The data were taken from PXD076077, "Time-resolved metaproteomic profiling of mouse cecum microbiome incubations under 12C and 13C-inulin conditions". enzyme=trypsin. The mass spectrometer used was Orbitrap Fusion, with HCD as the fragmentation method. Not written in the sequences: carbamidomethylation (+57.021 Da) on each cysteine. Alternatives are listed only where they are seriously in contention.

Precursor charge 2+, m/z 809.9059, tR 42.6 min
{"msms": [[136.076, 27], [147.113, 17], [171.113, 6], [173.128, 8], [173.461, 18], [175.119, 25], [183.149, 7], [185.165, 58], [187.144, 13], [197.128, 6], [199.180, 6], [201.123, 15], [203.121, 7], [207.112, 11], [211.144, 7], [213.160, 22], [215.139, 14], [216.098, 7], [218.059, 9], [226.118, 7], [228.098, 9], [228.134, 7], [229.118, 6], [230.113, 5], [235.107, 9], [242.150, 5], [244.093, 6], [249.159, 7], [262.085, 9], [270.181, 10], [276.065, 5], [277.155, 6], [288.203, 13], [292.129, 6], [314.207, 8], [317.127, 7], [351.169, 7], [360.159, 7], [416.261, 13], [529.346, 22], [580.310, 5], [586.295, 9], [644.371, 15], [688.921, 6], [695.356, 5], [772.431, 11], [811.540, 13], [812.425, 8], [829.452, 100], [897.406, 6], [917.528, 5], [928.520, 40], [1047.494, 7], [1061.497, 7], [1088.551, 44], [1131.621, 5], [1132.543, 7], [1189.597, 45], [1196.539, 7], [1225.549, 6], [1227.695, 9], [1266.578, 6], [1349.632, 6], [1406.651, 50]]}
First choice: LVGCTCVGQDLQLR [99%]
Modified residues: only the fixed ones
Formula: C66H115N21O22S2
Precursor error: +0.3 ppm
Share of listed intensity explained: 63%
Backbone bonds with an ion: 12 of 13
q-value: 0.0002
Measured neutral mass: 1617.797 Da
Stretches of unproven order: L1-V2
Peaks accounted for: {"y7": 829.452, "a2": 185.165, "y12": 1406.651, "y10": 1189.597, "y9": 1088.551, "y8": 928.520, "y1": 175.119, "y4": 529.346, "b2": 213.160, "y5": 644.371, "internal-DL-CO": 201.123, "y2": 288.203, "y3": 416.261, "y6": 772.431, "b3": 270.181, "internal-GC": 218.059, "y10-H2O++": 586.295, "internal-CT": 262.085, "y7-NH3": 812.425, "internal-QD-CO": 216.098, "internal-VGC": 317.127, "internal-DL": 229.118, "internal-QD": 244.093, "y11": 1349.632, "internal-LQ": 242.150}